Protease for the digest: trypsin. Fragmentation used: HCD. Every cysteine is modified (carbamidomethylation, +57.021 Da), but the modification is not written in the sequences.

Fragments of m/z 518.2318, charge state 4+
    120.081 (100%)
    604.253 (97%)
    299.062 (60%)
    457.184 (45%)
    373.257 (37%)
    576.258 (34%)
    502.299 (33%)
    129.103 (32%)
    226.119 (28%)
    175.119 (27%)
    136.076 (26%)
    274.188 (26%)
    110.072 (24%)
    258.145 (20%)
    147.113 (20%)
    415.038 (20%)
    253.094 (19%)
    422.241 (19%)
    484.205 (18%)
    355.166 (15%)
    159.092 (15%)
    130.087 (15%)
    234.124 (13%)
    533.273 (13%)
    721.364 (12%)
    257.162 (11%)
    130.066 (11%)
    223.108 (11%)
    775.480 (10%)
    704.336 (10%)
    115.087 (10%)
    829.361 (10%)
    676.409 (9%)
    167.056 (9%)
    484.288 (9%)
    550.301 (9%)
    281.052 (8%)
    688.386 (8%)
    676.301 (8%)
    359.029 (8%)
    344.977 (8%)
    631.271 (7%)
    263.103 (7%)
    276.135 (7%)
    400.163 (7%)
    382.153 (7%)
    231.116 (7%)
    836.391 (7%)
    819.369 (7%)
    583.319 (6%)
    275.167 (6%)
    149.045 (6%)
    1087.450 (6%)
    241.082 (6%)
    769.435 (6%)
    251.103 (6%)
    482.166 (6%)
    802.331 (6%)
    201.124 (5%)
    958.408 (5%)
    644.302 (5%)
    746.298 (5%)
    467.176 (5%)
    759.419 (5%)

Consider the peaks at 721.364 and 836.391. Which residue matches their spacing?
Spacing 115.027 -> aspartate (D), residue mass 115.027.

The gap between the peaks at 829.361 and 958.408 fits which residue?
The two peaks differ by 129.047; this matches glutamate (E), residue mass 129.043.

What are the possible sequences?
#1 HDFGFPQEEFDGNQFQK (0.99)

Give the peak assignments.
imm H 110.072, imm F 120.081, y1-18 129.103, y1-17 130.087, y1 147.113, int(PQ) 226.119, b2 253.094, y2-18 257.162, y2-17 258.145, int(DF) 263.103, int(QF) 276.135, b3-18 382.153, b3 400.163, y3 422.241, b4 457.184, int(PQEE) 484.205, y4-17 533.273, y4 550.301, a5 576.258, b5 604.253, int(PQEEF) 631.271, y11-18^2+ 676.301, y6-17 704.336, y6 721.364, int(PQEEFD) 746.298, y7-17 819.369, b7 829.361, y7 836.391, b8 958.408, b9 1087.450

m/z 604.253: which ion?
The signal at m/z 604.253 corresponds to b5, namely the first 5 residues (HDFGF), charge 1+.

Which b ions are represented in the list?
b2, b3, b4, b5, b7, b8 and b9.